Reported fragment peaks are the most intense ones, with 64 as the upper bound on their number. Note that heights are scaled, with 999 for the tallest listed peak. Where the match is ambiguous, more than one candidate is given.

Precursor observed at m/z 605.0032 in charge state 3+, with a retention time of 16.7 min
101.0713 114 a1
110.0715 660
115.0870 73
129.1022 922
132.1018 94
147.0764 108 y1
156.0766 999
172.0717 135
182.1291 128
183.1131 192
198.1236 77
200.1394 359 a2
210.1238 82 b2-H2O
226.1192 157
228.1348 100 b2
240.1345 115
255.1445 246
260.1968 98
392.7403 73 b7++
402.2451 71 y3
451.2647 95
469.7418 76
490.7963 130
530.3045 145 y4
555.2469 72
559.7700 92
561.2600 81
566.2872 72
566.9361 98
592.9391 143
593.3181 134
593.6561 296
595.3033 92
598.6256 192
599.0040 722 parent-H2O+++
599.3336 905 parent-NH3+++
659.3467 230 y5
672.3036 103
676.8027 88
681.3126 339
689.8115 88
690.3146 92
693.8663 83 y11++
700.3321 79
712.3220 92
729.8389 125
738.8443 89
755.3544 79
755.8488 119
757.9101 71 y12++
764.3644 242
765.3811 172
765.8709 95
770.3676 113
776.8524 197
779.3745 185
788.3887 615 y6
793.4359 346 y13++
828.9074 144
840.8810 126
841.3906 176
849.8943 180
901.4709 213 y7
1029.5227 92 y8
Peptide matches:
1. QVAKTKQQIEEQRVQ: 99%
PTMs: none; Formula: C76H133N25O26; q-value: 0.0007; Source protein: Flotillin-1 (FLOT1, O75955); Protein positions: 241-255; Organism: Homo sapiens; Precursor neutral mass: 1811.988 Da; Peptide ends: one end was not made by the enzyme; Residues the ladder does not order: Q1-V2, T5-Q7, R13-V14

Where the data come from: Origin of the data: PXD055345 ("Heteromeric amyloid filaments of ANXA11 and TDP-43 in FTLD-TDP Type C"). Taxon: Homo sapiens. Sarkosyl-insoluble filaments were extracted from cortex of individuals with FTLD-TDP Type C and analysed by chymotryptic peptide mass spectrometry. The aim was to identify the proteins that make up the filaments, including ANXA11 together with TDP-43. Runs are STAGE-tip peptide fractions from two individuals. The sample: material: prefrontal cortex, sarkosyl-insoluble filament extract; clinical group: FTLD-TDP type C; extract: sarkosyl-insoluble, chymotrypsin digest; fraction: 1. Protein digestion was performed with chymotrypsin. The mass spectrometer used was Q Exactive Plus, with HCD as the fragmentation method.